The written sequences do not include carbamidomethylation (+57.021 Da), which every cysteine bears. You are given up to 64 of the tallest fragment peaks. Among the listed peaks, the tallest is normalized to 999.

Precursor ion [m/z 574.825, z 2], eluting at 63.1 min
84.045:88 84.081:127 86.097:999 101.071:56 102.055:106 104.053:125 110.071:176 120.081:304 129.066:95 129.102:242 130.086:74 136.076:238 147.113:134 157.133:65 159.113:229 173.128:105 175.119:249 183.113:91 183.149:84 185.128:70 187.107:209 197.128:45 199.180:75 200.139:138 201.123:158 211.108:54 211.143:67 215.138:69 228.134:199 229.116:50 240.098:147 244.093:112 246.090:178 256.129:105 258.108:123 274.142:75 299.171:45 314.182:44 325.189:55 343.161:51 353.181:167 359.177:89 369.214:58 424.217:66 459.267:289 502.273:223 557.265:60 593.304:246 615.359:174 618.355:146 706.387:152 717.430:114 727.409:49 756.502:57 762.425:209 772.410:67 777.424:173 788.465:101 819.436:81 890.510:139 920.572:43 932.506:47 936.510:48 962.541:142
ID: SVSLFIGGNVR
Conf.: almost certain, 99%
Calculated monoisotopic mass: 1147.6350 Da
Explained intensity: 37%
Taxon: Nasonia vitripennis
Order not shown by the fragments: S1-V2, G7-V10
Labelled peaks:
86.097  immonium L/I
120.081  immonium F
159.113  a_2
175.119  y_1
187.107  b_2
228.134  int(IGG)
256.129  b_3-18
274.142  b_3
369.214  b_4-18
502.273  y_5
615.359  y_6
762.425  y_7
962.541  y_9
Apparently also in the isolation window: MNLAVALTASR, 2+, precursor 573.82. Ions: b_2 246.090, b_3 359.177, y_6 618.355, y_7 717.430, y_8 788.465

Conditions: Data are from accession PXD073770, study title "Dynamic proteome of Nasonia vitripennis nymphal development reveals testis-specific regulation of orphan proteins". Sample from Nasonia vitripennis. Protein digestion was performed with trypsin. The instrument in this experiment was Q Exactive HF.